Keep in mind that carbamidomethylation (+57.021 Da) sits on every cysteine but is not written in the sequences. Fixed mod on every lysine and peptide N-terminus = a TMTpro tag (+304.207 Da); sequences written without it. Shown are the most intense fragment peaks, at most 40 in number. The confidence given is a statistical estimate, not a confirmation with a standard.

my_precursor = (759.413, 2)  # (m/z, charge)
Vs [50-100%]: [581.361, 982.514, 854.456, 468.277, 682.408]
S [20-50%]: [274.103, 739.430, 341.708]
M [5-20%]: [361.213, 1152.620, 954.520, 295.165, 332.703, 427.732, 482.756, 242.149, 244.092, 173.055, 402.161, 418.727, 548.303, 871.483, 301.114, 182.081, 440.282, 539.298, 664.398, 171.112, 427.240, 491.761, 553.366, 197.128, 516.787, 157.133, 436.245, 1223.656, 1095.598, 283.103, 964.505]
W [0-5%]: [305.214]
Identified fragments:
* 581.361 = b2
* 982.514 = b6
* 854.456 = b5
* 468.277 = b1
* 682.408 = b3
* 274.103 = int TGD
* 739.430 = b4
* 1152.620 = b8
* 954.520 = a6
* 295.165 = y2
* 242.149 = int QL
* 244.092 = int DQ
* 173.055 = int GD
* 402.161 = int TGDQ
* 301.114 = int GDQ
* 182.081 = y1
* 440.282 = a1
* 664.398 = b3-H2O
* 171.112 = int LG
* 553.366 = a2
* 1223.656 = b9
* 1095.598 = b7
* 964.505 = b6-H2O
* 305.214 = whole tag
Best match: YITGDQLGALY 0.99
Formula: C64[13C]7H109N13[15N]2O21
Theoretical neutral mass: 1516.8098 Da
Explained intensity: 78%
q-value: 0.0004
Observed mass: 1516.811 Da
Cleavage: one end was not made by the enzyme
Residues the ladder does not order: none

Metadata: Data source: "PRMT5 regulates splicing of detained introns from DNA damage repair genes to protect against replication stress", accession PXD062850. The sample material stems from Homo sapiens. Recorded for this sample: material: Merkel cell carcinoma cells. The proteins had been digested by trypsin. Run on Orbitrap Eclipse, fragmented with HCD.